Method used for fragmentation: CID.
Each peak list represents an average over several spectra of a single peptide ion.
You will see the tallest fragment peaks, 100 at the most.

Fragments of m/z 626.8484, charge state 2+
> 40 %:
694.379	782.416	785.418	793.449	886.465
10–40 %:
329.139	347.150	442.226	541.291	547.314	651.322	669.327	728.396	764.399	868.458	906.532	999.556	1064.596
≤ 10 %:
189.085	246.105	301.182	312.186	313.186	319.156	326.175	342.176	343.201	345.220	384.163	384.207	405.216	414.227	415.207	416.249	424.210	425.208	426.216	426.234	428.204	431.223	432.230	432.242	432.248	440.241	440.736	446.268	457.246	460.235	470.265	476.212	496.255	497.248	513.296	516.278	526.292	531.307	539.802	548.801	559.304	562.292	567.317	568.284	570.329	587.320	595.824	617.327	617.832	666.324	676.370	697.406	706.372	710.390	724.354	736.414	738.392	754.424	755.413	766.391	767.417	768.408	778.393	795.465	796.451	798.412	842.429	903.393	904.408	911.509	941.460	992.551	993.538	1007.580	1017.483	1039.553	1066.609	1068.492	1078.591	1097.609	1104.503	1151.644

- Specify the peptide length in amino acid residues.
  Residues: 12.

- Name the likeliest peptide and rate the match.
  TSGTIVFTTLGR
ID confidence: 99%

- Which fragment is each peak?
  189.085 (b2), 246.105 (b3), 319.156 (a4), 329.139 (b4-H2O), 345.220 (y3), 347.150 (b4), 432.242 (a5), 442.226 (b5-H2O), 446.268 (y4), 460.235 (b5), 531.307 (a6), 541.291 (b6-H2O), 547.314 (y5), 559.304 (b6), 567.317 (y11-H2O++), 617.832 (precursor-H2O++), 676.370 (y6-H2O), 694.379 (y6), 706.372 (b7), 793.449 (y7), 906.532 (y8), 1007.580 (y9), 1064.596 (y10), 1151.644 (y11)

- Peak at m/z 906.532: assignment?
  m/z 906.532 is labelled y8, which refers to the last 8 residues (IVFTTLGR), charge 1+.